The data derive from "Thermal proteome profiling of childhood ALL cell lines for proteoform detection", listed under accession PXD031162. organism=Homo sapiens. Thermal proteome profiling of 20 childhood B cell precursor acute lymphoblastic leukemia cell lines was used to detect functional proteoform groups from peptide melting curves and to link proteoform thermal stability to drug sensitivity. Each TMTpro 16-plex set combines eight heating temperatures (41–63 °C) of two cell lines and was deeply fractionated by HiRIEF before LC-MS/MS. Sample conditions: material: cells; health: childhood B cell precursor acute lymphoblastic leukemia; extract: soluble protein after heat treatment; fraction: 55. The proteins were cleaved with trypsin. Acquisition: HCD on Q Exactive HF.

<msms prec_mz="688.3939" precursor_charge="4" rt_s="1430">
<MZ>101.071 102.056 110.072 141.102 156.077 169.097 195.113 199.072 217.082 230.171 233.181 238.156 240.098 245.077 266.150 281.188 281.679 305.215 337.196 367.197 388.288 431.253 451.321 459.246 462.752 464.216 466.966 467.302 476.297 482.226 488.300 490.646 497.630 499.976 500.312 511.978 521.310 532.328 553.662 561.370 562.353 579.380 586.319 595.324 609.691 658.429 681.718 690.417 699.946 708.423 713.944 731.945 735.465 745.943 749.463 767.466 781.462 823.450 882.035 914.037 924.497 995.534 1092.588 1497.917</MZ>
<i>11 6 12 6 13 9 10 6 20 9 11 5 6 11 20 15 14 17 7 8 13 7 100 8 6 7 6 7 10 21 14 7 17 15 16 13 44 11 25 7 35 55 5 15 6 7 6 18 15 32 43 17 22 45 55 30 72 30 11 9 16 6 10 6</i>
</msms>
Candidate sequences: {"(+304.21)-RK(+304.21)PPAM(+15.99)GQAPPATN(+0.98)EQK(+304.21)": "near certain"}
Modified residues: a TMTpro tag on the N-terminus, a TMTpro tag on K2, oxidation on M6, deamidation on N14 and a TMTpro tag on K17; Formula: C101[13C]21H203N27[15N]6O35S; Mass error: +3.6 ppm; Cleavages seen: 9 of 16; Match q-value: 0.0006; Order taken from the database: R1-Q8
Fragment assignments: 101.071 Q immonium; 102.056 E immonium; 141.102 int(PA-CO); 169.097 int(PA); 195.113 int(PP); 199.072 int(TN(+0.98)-H2O); 217.082 int(TN(+0.98)); 245.077 int(N(+0.98)E); 266.150 int(PPA); 281.679 y2-NH3++; 305.215 cleaved tag; 367.197 int(PPAT); 451.321 y1; 462.752 y5++; 482.226 int(PPATN(+0.98)); 497.630 b8+++; 521.310 b9+++; 553.662 b10+++; 561.370 y2-H2O; 562.353 y2-NH3; 579.380 y2; 586.319 y8-H2O++; 595.324 y8++; 609.691 b12+++; 681.718 b14+++; 690.417 y3-H2O; 708.423 y3; 745.943 b8++; 781.462 b9++; 823.450 y4; 914.037 b12++; 924.497 y5; 995.534 y6; 1092.588 y7; 1497.917 b9-CH4SO